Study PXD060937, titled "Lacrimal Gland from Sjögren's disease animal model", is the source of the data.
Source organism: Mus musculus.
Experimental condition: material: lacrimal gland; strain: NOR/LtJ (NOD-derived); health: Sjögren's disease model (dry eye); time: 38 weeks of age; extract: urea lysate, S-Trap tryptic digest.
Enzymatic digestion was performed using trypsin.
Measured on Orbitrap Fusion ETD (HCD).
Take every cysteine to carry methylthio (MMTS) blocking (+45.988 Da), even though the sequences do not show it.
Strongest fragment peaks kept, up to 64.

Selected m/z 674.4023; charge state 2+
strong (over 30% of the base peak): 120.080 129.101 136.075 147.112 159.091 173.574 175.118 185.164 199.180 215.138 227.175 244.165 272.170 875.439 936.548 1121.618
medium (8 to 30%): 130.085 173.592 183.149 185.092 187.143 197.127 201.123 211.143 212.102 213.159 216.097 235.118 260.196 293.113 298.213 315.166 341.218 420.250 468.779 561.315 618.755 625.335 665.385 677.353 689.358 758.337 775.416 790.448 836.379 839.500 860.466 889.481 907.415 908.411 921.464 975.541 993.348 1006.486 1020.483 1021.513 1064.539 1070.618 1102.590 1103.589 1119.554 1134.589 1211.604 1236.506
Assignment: LLANPHELSLLK [secure, 99%]
Modifications: none
Molecular formula: C62H106N16O17
Calculated monoisotopic mass: 1346.7922 Da
Mass error: -1.6 ppm
Matched intensity: 32%
Protein: Protein DDI1 homolog 2 (Ddi2, A2ADY9)
Organism: Mus musculus
Termini: one end was not made by the enzyme
Order not fixed by the main ion series: H6-E7, L8-S9
Fragment ions: 129.101: y1-H2O, 130.085: y1-NH3, 147.112: y1, 199.180: a2, 227.175: b2, 260.196: y2, 298.213: b3, 420.250: y7(2+), 468.779: y8(2+), 561.315: y10(2+), 665.385: precursor-H2O(2+), 775.416: b7, 839.500: y7, 936.548: y8, 975.541: b9, 1070.618: b10-H2O, 1121.618: y10